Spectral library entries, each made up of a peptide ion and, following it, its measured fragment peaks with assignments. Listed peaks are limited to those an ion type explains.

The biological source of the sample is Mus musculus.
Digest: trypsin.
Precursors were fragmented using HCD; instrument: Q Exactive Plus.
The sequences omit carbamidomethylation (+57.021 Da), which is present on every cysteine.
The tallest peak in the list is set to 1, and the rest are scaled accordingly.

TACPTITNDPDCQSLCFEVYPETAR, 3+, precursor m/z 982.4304
274.119 / 0.050 = internal-LC
277.118 / 0.117 = internal-FE
280.110 / 0.130 = internal-CF-CO
308.105 / 0.132 = internal-CF
333.122 / 0.148 = b3
347.201 / 0.131 = y3
373.118 / 0.073 = internal-PDC
437.146 / 0.139 = internal-CFE
501.176 / 0.104 = internal-PDCQ
513.209 / 0.038 = b5-H2O
556.271 / 0.082 = y9 2+
573.295 / 1.000 = y5
616.309 / 0.071 = a6
626.294 / 0.232 = b6-H2O
642.308 / 0.222 = internal-PTITND
644.307 / 0.233 = b6
736.360 / 0.909 = y6
835.430 / 0.426 = y7
964.471 / 0.381 = y8
974.416 / 0.149 = b9
1111.540 / 0.432 = y9
1271.570 / 0.492 = y10
1384.656 / 0.108 = y11
1471.696 / 0.167 = y12
Chance of being right: 99%

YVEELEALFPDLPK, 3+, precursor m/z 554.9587
120.081 / 1.000 = Imm-F
129.102 / 0.181 = y1-H2O
130.086 / 0.079 = y1-NH3
136.075 / 0.294 = Imm-Y
147.112 / 0.159 = y1
157.133 / 0.141 = internal-AL-CO
183.149 / 0.078 = internal-LP-CO
185.128 / 0.121 = internal-AL
201.124 / 0.033 = internal-VE-CO
211.144 / 0.114 = internal-LP
213.087 / 0.170 = internal-PD
226.155 / 0.068 = y2-H2O
229.118 / 0.033 = internal-VE
233.164 / 0.058 = internal-LF-CO
235.144 / 0.131 = a2
243.134 / 0.085 = internal-EL
244.165 / 0.394 = y2
245.128 / 0.058 = b2-H2O
259.091 / 0.059 = internal-EE
261.160 / 0.033 = internal-LF
263.138 / 0.077 = b2
285.168 / 0.130 = y5 2+
314.170 / 0.032 = internal-LEA
326.170 / 0.151 = internal-PDL
354.163 / 0.102 = internal-EEL-H2O
357.250 / 0.107 = y3
360.154 / 0.069 = internal-FPD
372.174 / 0.084 = internal-EEL
472.277 / 0.033 = y4
473.240 / 0.034 = internal-LFPD
521.224 / 0.083 = b4
569.328 / 0.544 = y5
634.309 / 0.035 = b5
716.395 / 0.234 = y6
763.349 / 0.068 = b6
812.458 / 0.112 = y7-NH3
900.509 / 0.075 = y8
Chance of being right: 99%

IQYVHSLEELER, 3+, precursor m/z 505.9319
110.071 / 0.762 = Imm-H
136.075 / 0.811 = Imm-Y
158.091 / 0.073 = y1-NH3
173.129 / 0.083 = internal-SL-CO
175.119 / 0.475 = y1
201.123 / 0.190 = internal-SL
225.098 / 0.116 = internal-HS
225.123 / 0.118 = b2-NH3
237.135 / 0.095 = internal-VH
242.149 / 0.163 = b2
264.134 / 0.112 = internal-QY-CO
292.128 / 0.078 = internal-QY
304.162 / 0.071 = y2
391.197 / 0.067 = internal-QYV
400.196 / 0.186 = internal-YVH
417.245 / 0.126 = y3
497.750 / 0.354 = y8-H2O 2+
546.285 / 0.200 = y4
556.291 / 0.082 = y9 2+
637.818 / 0.112 = y10 2+
675.329 / 0.276 = y5
692.844 / 0.208 = y11-H2O 2+
693.338 / 0.472 = y11-NH3 2+
788.411 / 0.313 = y6
875.444 / 1.000 = y7
1012.503 / 0.506 = y8
1111.572 / 0.148 = y9
Chance of being right: 99%